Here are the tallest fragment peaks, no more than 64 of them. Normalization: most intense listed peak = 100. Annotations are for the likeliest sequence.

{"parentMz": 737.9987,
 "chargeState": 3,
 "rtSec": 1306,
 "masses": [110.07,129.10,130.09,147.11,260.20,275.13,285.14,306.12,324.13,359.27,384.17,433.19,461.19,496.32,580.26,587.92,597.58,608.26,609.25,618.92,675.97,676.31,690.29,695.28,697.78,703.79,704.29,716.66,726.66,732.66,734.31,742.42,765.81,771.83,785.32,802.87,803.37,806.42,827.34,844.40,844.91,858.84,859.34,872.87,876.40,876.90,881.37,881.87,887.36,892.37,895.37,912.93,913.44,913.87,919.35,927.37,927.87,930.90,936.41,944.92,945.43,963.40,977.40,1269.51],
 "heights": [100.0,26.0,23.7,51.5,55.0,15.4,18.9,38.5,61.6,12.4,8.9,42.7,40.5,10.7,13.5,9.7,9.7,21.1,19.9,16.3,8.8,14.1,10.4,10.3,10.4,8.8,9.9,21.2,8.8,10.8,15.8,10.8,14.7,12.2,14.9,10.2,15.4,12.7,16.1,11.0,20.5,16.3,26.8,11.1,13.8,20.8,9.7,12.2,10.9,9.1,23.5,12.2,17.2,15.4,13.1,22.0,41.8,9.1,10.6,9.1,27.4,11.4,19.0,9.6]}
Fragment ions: 110.07 -> imm(H); 324.13 -> b(3); 260.20 -> y(2); 147.11 -> y(1); 433.19 -> a(4); 927.87 -> b(15)^2 iso1; 461.19 -> b(4); 306.12 -> b(3)-H2O; 859.34 -> b(14)^2 iso1; 129.10 -> y(1)-H2O; 130.09 -> y(1)-NH3; 927.37 -> b(15)^2; 716.66 -> prec-CH4SO^3; 608.26 -> b(5); 876.90 -> y(14)^2 iso1; 285.14 -> HF internal; 858.84 -> b(14)^2; 275.13 -> HH internal; 803.37 -> y(13)^2 iso1; 785.32 -> b(13)^2; 676.31 -> y(16)^3 iso1; 876.40 -> y(14)^2; 580.26 -> a(5); 806.42 -> y(6); 359.27 -> y(3); 844.40 -> y(14)-CH4SO^2; 742.42 -> y(6)-CH4SO; 496.32 -> y(4); 936.41 -> y(15)-NH3^2; 695.28 -> b(6); 802.87 -> y(13)^2; 704.29 -> b(12)^2 iso1; 1269.51 -> b(11); 892.37 -> b(8)-H2O; 384.17 -> M(+15.99)HV internal; 703.79 -> b(12)^2; 675.97 -> y(16)^3
Match: GEHHFSQSMNNHYM(+15.99)HVIK
Match probability: 0.99
Modifications: oxidation on M14
Chemical formula: C95H138N30O28S2
Share of listed intensity explained: 70%
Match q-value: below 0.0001
Order not fixed by the main ion series: G1-E2, Q7-N11

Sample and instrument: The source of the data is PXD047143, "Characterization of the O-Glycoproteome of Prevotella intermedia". Species sampled: Prevotella intermedia ATCC 25611 = DSM 20706. Protease used: trypsin. Analysis was carried out on Orbitrap Fusion Lumos.